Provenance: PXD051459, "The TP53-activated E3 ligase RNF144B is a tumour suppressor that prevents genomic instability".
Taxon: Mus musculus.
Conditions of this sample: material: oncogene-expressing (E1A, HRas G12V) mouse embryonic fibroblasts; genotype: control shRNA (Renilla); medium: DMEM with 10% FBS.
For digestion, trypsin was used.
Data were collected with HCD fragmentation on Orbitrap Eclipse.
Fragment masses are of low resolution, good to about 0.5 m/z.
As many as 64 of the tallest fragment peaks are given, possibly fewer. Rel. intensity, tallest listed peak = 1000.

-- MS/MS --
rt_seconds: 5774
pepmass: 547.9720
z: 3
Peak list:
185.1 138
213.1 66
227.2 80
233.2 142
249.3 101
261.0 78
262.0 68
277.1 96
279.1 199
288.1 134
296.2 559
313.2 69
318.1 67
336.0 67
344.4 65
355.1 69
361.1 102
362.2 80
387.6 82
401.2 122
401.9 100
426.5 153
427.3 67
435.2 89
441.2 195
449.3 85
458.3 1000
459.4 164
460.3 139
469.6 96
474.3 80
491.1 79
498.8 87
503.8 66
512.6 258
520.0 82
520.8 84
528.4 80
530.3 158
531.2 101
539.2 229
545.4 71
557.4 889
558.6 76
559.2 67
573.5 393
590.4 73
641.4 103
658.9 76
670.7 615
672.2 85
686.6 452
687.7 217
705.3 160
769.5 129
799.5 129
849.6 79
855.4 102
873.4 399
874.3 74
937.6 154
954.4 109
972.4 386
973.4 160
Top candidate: N[Deamidated]AGTC[Carbamidomethyl]LSPAVIVGLLR
Confidence in the match: probable
Chemical formula: C71H124N20O22S | Monoisotopic mass: 1640.8920 Da | Mass error: +1.3 ppm | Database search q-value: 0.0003 | Protein's organism: Mus musculus | Residues whose order the peaks leave open: N1-S7, P8-A9, L15-R16
Marked peaks: 288.1 is y2 | 401.2 is y3 | 458.3 is y4 | 459.4 is y4 iso1 | 469.6 is y9^2+ | 557.4 is y5 | 558.6 is y5 iso1 | 590.4 is a6 | 705.3 is b7 | 769.5 is y7 | 855.4 is b9-H2O | 873.4 is b9 | 874.3 is b9 iso1 | 937.6 is y9 | 972.4 is b10 | 973.4 is b10 iso1